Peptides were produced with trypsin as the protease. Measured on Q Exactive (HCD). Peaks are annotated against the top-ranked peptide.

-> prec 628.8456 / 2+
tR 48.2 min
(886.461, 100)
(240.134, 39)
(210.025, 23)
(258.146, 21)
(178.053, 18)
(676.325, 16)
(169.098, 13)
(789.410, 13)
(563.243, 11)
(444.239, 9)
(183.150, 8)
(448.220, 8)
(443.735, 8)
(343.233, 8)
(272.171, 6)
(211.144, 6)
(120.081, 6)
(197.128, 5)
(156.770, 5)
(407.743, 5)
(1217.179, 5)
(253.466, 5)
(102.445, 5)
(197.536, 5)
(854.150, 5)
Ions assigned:
448.220 y4
563.243 y5 +D
676.325 y6 +I
789.410 y7 +L
886.461 y8 +P
443.735 y8++
258.146 b3 +VSA
169.098 b2-H2O
240.134 b3-H2O
183.150 int. LP-CO
211.144 int. LP
444.239 y8++ 13C
Putative IDs:
* VSALPLIDSEGR | 0.99
PTMs: none; Molecular formula: C54H93N15O19; Calculated mass: 1255.6772 Da; Precursor error: -0.5 ppm; Explained intensity: 71%; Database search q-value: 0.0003; Neutral mass: 1255.677 Da; Order not fixed by the main ion series: V1-A3, S9-R12